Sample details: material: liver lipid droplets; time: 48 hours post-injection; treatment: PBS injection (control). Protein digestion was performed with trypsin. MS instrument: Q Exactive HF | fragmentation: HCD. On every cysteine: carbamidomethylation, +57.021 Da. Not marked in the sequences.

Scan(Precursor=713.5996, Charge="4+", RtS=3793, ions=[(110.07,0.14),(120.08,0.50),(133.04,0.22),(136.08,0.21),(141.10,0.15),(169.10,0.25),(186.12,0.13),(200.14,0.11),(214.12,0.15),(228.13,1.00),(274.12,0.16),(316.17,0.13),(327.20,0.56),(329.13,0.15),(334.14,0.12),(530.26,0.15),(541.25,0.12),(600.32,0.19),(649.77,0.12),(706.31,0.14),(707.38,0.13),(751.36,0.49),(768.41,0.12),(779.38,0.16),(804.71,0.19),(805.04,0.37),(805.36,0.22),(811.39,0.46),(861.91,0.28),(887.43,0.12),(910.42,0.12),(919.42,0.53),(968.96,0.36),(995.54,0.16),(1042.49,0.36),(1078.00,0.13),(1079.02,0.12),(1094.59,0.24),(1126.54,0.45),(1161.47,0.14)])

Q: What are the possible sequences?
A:
* INVLCPAFVDTPLLHSVEHEDNM[Oxidation]GK, probability 99%

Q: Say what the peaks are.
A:
mz,ion
110.07,immonium H
120.08,immonium F
133.04,immonium C(cam)
141.10,PA-CO internal
169.10,PA internal
186.12,y2-H2O
200.14,a2
214.12,NV internal
228.13,b2
274.12,LC internal
316.17,PAF internal
327.20,b3
329.13,CPA internal
334.14,y3-NH3
530.26,PAFVD internal
541.25,y14³⁺
600.32,b5
649.77,y11²⁺
706.31,y12²⁺
751.36,y20³⁺
768.41,b7
779.38,y14-CH4SO²⁺
804.71,y21³⁺
805.04,y21³⁺+i
811.39,y14²⁺
861.91,y15²⁺
887.43,y16-CH4SO²⁺
910.42,y16-H2O²⁺
919.42,y16²⁺
968.96,y17²⁺
1042.49,y18²⁺
1078.00,y19²⁺
1126.54,y20²⁺
1161.47,y10